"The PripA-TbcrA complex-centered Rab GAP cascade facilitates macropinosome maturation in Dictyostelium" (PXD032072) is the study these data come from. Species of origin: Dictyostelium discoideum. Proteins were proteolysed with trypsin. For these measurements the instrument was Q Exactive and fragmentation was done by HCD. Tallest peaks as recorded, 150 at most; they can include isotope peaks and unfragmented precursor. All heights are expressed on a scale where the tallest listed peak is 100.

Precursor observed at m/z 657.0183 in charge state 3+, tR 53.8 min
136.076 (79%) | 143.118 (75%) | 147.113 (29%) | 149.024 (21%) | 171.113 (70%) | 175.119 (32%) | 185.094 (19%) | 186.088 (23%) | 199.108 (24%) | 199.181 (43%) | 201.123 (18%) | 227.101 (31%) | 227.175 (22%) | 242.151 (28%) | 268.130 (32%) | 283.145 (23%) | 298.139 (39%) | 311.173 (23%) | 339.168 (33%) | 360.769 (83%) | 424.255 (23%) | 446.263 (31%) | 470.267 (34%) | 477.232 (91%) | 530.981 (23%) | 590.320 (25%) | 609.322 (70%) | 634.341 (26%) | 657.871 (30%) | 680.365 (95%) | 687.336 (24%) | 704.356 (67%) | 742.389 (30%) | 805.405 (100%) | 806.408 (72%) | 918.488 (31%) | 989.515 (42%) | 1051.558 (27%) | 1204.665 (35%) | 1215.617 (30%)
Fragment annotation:
147.113  y1 +K
477.232  y4 +NSE
590.320  y5 +I
704.356  y6 +N
805.405  y7 +T
918.488  y8 +L
989.515  y9 +A
1215.617  y11 +PE
171.113  b2 +GL
242.151  b3 +A
1051.558  b11
687.336  y6-NH3
339.168  b4-NH3
143.118  a2
185.094  PS internal
186.088  AN internal
199.108  TP internal
227.101  PE internal
298.139  PEA internal
806.408  y7 M+1
Best match: GLANLPSTPEALTNINSEK
Reliability: very strong, 99%
Chemical formula: C84H141N23O31
Monoisotopic mass: 1968.0164 Da
Error: +8.5 ppm
Intensity explained: 53%
Bonds covered: 10 of 18
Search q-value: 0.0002